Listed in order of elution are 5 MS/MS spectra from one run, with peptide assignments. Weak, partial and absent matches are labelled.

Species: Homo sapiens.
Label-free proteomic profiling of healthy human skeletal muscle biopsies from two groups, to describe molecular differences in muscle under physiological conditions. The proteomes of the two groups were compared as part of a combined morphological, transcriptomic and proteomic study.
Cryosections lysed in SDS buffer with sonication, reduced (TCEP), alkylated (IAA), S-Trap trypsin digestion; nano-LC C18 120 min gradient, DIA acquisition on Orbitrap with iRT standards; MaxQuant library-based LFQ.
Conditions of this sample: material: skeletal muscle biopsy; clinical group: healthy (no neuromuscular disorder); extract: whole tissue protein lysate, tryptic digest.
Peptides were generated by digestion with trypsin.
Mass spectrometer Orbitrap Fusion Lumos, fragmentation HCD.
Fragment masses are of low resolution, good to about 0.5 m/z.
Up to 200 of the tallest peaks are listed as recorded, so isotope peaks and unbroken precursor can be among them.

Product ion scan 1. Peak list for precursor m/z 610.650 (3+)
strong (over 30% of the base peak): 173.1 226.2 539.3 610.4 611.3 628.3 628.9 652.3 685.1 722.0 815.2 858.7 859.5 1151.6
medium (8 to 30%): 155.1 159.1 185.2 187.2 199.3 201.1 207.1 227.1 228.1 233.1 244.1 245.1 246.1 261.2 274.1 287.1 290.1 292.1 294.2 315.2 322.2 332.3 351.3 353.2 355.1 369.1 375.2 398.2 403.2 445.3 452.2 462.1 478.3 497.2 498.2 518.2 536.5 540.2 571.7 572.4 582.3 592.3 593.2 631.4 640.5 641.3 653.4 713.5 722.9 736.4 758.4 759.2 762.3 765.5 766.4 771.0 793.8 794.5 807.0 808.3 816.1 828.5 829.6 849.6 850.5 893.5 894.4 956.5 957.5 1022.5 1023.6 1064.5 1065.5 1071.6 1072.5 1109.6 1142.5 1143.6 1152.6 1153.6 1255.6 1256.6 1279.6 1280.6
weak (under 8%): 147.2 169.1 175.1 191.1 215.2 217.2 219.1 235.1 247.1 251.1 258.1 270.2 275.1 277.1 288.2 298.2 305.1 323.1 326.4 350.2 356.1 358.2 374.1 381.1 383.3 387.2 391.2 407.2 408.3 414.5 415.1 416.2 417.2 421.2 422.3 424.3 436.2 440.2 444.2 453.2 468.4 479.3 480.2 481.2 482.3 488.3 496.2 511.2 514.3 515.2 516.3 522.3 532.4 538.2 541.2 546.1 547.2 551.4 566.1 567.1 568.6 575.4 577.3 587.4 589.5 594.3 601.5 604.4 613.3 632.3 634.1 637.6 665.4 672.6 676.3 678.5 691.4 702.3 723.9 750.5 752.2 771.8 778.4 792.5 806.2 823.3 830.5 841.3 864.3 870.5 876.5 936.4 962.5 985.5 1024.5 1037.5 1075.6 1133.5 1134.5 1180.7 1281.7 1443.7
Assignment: ISWYKEEQ[Deamidated]LLSTGFK
P(correct): 50%
Not ruled out: ISWYKEEQLLSTGFK picked at isotope +1, probability 40%
Matched peaks for the first candidate:
- 147.2: y1+
- 294.2: y2+
- 351.3: y3+
- 452.2: y4+
- 539.3: y5+
- 652.3: y6+
- 765.5: y7+
- 383.3: y7++
- 1443.7: y12+
- 815.2: y13++
- 858.7: y14++
- 201.1: b2+
- 387.2: b3+
- 678.5: b5+
- 936.4: b7+
- 876.5: y8-H2O+
- 369.1: b3-H2O+
- 173.1: a2+
- 159.1: imm(W)
- 453.2: y4+ isotope
- 540.2: y5+ isotope

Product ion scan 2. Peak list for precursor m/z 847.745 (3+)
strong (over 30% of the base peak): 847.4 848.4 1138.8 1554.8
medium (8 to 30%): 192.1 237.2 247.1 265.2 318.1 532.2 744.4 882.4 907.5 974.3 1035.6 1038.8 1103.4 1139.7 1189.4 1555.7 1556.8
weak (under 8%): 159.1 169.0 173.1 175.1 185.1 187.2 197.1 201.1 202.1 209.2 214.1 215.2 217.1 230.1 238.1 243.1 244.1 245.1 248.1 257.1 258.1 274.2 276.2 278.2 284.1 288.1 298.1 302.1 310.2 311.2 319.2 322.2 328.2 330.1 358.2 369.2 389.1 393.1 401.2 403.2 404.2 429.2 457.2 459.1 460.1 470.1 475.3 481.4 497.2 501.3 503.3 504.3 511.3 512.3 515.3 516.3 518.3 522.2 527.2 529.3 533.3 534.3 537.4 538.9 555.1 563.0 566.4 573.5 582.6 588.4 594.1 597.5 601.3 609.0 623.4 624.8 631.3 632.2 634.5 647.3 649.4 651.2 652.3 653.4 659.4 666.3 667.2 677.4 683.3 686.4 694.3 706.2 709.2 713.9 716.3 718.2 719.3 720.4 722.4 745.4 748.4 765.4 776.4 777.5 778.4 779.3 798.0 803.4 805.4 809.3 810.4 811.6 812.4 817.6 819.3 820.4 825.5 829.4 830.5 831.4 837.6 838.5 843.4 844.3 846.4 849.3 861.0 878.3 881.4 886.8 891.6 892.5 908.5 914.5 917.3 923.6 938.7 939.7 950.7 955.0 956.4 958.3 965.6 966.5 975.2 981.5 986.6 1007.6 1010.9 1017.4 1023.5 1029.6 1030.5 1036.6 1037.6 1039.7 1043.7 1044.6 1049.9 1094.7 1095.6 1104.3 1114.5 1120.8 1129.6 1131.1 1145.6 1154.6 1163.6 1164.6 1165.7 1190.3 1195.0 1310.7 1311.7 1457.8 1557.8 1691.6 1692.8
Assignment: YTAEEALAHPFFQ[Deamidated]QYLVEEVR
P(correct): 30%
Not ruled out: YTAEEALAHPFFQQYLVEEVR picked at isotope +1, probability 25%; YTAEEALAHPFFQQ[Deamidated]YLVEEVR, probability 15%
Matched peaks for the first candidate:
- 175.1: y1+
- 274.2: y2+
- 403.2: y3+
- 532.2: y4+
- 631.3: y5+
- 744.4: y6+
- 907.5: y7+
- 1035.6: y8+
- 882.4: y14++
- 1103.4: y18++
- 1138.8: y19++
- 1189.4: y20++
- 265.2: b2+
- 986.6: b9+
- 247.1: b2-H2O+
- 318.1: b3-H2O+
- 237.2: a2+
- 632.2: y5+ isotope
- 745.4: y6+ isotope
- 908.5: y7+ isotope
- 1036.6: y8+ isotope

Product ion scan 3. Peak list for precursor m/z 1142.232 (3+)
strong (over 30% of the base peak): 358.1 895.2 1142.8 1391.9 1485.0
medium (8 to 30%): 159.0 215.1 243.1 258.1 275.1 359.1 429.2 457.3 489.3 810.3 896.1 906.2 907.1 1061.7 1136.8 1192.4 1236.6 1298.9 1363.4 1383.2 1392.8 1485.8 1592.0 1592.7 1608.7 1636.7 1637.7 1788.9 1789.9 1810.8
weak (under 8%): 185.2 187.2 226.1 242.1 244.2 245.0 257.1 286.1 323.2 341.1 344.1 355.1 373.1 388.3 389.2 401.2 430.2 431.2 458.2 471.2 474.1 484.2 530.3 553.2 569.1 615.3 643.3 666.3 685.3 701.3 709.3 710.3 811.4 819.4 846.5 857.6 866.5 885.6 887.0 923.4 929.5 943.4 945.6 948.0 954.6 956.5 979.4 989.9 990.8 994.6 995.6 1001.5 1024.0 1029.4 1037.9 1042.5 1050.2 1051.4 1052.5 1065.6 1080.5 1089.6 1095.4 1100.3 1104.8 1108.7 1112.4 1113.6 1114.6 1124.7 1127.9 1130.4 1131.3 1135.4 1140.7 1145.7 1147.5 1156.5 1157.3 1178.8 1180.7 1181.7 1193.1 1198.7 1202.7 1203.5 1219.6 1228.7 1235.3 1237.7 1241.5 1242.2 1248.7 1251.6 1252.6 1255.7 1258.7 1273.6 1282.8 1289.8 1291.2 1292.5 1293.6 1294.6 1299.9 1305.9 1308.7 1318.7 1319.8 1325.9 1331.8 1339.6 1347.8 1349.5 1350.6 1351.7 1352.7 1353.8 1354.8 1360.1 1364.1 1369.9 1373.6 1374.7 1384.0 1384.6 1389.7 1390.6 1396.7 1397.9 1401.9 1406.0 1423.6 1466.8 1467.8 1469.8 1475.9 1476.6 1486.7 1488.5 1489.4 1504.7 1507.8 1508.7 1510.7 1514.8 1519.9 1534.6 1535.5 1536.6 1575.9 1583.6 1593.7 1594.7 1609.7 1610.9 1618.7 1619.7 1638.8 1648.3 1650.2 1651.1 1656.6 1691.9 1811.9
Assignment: no peptide assigned

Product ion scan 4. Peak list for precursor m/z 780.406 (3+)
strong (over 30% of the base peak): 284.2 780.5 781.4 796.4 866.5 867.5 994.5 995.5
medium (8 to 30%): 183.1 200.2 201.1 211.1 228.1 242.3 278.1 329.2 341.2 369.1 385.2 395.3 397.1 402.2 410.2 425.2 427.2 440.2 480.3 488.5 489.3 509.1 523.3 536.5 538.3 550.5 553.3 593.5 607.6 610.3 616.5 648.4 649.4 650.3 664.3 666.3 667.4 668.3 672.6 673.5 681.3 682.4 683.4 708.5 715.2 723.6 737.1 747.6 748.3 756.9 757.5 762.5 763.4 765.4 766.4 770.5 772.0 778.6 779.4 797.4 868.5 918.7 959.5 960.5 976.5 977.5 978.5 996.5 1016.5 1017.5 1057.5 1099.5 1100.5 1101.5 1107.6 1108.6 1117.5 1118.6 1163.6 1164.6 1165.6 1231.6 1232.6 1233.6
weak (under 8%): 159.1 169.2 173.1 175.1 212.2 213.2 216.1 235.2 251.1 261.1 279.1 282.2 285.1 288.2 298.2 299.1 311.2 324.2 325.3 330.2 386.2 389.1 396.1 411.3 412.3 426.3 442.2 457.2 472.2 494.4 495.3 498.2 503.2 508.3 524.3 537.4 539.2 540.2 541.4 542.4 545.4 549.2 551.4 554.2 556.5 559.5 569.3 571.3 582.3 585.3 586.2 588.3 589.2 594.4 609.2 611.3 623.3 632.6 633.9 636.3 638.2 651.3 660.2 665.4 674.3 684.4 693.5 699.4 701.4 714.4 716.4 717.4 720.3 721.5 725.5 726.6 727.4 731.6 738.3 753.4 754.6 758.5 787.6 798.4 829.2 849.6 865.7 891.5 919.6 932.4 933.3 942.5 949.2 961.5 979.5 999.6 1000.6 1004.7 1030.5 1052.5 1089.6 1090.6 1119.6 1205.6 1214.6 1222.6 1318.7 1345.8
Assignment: LPLAQSADYGTNLQTVQLFMK picked at isotope +1
P(correct): 75%
Not ruled out: LPLAQ[Deamidated]SADYGTNLQTVQLFMK, probability 10%; LPLAQSADYGTN[Deamidated]LQTVQLFMK, probability 5%
Matched peaks for the first candidate:
- 278.1: y2+
- 425.2: y3+
- 538.3: y4+
- 666.3: y5+
- 765.4: y6+
- 866.5: y7+
- 994.5: y8+
- 1107.6: y9+
- 772.0: y13++
- 211.1: b2+
- 324.2: b3+
- 395.3: b4+
- 523.3: b5+
- 610.3: b6+
- 681.3: b7+
- 796.4: b8+
- 959.5: b9+
- 1016.5: b10+
- 1117.5: b11+
- 559.5: b11++
- 1231.6: b12+
- 616.5: b12++
- 787.6: b15++
- 648.4: y5-H2O+
- 976.5: y8-H2O+
- 942.5: b9-NH3+
- 550.5: b11-H2O++
- 183.1: a2+
- 426.3: y3+ isotope
- 539.2: y4+ isotope
- 667.4: y5+ isotope
- 1108.6: y9+ isotope

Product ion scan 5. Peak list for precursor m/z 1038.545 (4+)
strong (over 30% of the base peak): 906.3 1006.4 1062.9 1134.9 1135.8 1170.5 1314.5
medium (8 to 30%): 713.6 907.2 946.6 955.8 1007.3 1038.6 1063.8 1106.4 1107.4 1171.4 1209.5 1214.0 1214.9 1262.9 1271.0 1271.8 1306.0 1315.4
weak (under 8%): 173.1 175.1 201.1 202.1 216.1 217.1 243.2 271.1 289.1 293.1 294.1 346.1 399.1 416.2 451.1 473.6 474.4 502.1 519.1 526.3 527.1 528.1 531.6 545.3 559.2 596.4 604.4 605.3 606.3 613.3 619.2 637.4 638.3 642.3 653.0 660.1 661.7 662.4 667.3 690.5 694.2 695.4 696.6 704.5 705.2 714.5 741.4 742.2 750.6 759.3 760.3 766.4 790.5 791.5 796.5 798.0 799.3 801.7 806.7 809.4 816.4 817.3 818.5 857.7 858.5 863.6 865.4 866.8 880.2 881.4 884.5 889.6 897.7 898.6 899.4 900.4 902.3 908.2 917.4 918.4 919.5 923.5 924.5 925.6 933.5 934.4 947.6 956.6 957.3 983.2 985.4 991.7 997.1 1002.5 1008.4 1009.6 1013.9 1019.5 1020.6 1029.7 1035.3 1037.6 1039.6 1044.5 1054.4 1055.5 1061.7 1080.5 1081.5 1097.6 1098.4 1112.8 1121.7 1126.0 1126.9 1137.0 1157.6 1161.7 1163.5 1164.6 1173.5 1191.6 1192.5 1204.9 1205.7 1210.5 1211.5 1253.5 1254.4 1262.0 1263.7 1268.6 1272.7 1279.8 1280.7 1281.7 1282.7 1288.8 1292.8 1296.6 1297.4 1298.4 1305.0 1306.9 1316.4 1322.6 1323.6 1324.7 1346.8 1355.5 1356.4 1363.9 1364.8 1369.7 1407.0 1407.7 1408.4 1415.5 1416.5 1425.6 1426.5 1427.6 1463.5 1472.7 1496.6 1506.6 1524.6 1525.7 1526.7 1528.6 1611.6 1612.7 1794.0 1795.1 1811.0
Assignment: EASKEDVGTYELCVSNSAGSITVPITIIVLDRPGPPGPIR
P(correct): 99%
Chemical formula: C182H300N48O60S
Matched peaks:
- 175.1: y1+
- 790.5: y8+
- 946.6: y9+
- 906.3: y17++
- 955.8: y18++
- 1006.4: y19++
- 1062.9: y20++
- 1106.4: y21++
- 1134.9: y22++
- 1170.5: y23++
- 1214.0: y24++
- 1271.0: y25++
- 1314.5: y26++
- 1363.9: y27++
- 1415.5: y28++
- 545.3: b5+
- 759.3: b7+
- 917.4: b9+
- 1080.5: b10+
- 1209.5: b11+
- 1322.6: b12+
- 1425.6: b13+
- 713.6: b13++
- 1524.6: b14+
- 899.4: b9-H2O+
- 1191.6: b11-H2O+
- 1407.7: b13-H2O+
- 760.3: b7+ isotope
- 791.5: y8+ isotope
- 918.4: b9+ isotope
- 947.6: y9+ isotope
- 1081.5: b10+ isotope
- 1210.5: b11+ isotope
- 1323.6: b12+ isotope
- 1426.5: b13+ isotope
- 1525.7: b14+ isotope